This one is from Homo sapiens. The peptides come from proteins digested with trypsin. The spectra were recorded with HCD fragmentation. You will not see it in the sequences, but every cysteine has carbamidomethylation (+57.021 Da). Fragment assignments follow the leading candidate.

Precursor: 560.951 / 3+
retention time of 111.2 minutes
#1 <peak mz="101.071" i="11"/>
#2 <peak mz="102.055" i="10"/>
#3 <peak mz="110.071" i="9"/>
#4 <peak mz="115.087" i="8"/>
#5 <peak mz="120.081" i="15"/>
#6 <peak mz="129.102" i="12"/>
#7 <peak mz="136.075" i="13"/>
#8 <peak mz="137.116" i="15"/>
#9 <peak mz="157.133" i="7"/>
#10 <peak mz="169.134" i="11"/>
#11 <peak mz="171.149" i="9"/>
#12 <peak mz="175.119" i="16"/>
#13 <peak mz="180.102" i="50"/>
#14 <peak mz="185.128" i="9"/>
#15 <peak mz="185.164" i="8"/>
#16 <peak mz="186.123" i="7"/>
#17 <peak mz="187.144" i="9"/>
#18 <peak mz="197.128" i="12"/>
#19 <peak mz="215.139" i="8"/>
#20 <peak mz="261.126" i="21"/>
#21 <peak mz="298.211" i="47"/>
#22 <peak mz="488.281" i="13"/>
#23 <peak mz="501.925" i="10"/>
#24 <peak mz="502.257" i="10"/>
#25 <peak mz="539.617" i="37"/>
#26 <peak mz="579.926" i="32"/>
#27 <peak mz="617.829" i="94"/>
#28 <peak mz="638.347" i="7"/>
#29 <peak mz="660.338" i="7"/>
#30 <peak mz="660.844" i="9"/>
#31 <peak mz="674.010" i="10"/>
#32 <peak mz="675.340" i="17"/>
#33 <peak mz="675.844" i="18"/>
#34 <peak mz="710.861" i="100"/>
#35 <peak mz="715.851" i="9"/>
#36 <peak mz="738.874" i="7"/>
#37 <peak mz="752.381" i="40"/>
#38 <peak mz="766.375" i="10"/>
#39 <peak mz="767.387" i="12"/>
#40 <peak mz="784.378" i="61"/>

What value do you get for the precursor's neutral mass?
It is 1679.831 Da, since (m/z − 1.00728) × 3 gives that value.

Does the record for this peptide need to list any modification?
Reportable modification: yes; oxidation on M2.

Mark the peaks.
y12^2: 710.861
y10^2: 617.829
y13^2: 784.378
y13-CH4SO^2: 752.381
precursor-CH4SO^3: 539.617
b2: 261.126
y11^2 M+1: 675.844
y11^2: 675.340
y1: 175.119
imm Y: 136.075
y4: 488.281
b2-CH4SO: 197.128
imm Q: 101.071
imm E: 102.055
y6: 766.375
int. LA: 185.128
int. LA-CO: 157.133

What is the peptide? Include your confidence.
IM[+15.9949]ADIRAQYDELAR
Probability correct: 99%

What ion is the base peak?
The ion y12^2 accounts for m/z 710.861: the last 12 residues (ADIRAQYDELAR), charge 2+.

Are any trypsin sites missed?
Number missed: 1, directly after R6.

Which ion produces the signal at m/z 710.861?
Peak at m/z 710.861, assigned y12^2: the last 12 residues (ADIRAQYDELAR), charge 2+.